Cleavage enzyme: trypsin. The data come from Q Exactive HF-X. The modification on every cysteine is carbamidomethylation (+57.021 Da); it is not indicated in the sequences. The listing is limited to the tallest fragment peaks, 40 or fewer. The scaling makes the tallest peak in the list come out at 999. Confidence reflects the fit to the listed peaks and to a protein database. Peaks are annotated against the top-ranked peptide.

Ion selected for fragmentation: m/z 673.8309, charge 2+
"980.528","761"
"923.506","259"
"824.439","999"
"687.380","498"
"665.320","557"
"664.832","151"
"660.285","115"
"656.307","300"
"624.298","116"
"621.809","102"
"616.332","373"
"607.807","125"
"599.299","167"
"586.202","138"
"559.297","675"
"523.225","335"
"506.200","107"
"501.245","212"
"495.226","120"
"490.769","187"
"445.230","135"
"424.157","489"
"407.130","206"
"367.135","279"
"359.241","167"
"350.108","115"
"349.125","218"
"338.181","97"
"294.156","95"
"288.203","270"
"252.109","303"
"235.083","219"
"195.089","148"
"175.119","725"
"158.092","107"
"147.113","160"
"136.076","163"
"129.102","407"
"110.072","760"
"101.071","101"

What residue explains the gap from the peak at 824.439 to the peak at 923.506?
The spacing comes out at 99.067. That corresponds to valine (V), residue mass 99.068.

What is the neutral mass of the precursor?
1345.647 Da, from (m/z − 1.00728) × 2.

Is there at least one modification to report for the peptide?
No, none.

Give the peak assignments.
immonium Q at 101.071 | immonium H at 110.072 | y1-NH3 at 158.092 | y1 at 175.119 | HG internal at 195.089 | NH internal at 252.109 | y2 at 288.203 | HGV internal at 294.156 | b3-H2O at 349.125 | b3-NH3 at 350.108 | y3 at 359.241 | b3 at 367.135 | b4-NH3 at 407.130 | b4 at 424.157 | y9²⁺ at 490.769 | b5-NH3 at 506.200 | b5 at 523.225 | y10²⁺ at 559.297 | y11-NH3²⁺ at 607.807 | b6 at 660.285 | precursor-H2O²⁺ at 664.832 | precursor-NH3²⁺ at 665.320 | y6 at 687.380 | y7 at 824.439 | y8 at 923.506 | y9 at 980.528

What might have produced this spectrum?
DNHGVHAQEALR
Confidence in the match: 0.99

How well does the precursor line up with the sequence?
theoretical_mz=673.8316; error=-1.1 ppm.

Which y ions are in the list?
y1, y2, y3, y6, y7, y8, y9 and y10.

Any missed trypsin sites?
None were missed.